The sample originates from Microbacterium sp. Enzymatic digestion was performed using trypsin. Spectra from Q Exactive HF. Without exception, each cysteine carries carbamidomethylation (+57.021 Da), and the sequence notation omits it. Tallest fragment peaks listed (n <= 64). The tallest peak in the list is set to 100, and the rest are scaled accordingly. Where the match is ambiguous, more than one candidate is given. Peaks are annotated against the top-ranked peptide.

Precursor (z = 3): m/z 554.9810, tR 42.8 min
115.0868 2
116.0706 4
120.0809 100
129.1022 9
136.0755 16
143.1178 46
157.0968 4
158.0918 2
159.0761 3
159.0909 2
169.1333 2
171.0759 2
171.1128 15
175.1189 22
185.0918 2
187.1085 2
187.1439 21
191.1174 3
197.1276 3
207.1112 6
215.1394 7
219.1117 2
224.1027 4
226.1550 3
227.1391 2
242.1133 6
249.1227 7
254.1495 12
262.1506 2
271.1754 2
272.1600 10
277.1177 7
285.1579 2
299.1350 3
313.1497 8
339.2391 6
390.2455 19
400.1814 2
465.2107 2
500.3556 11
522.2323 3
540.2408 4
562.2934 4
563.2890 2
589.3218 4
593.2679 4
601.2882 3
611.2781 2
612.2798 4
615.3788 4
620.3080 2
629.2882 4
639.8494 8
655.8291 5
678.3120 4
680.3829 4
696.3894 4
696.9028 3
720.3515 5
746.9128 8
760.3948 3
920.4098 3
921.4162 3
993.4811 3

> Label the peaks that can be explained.
y1 +R = 175.1189, y4 +LVL = 500.3556, y5 +D = 615.3788, y10^2 = 589.3218, y11^2 +T = 639.8494, y12^2 +L = 696.3894, y13^2 +T = 746.9128, b2 +GL = 171.1128, b3 +T = 272.1600, y1-17 = 158.0918, y2-17 = 271.1754, b3-18 = 254.1495, a2 = 143.1178

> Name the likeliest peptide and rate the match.
GLTLTGPHRDDLVLR
Certainty: confident, 99%
Next best: none

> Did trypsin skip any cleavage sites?
Yes; the enzyme missed 1, after R9.

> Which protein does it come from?
DNA replication and repair protein RecF (recF, A0AAJ6AQ18, Microbacterium maritypicum), residues 280 to 294.

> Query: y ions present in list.
y1, y4, y5, y10, y11, y12 and y13.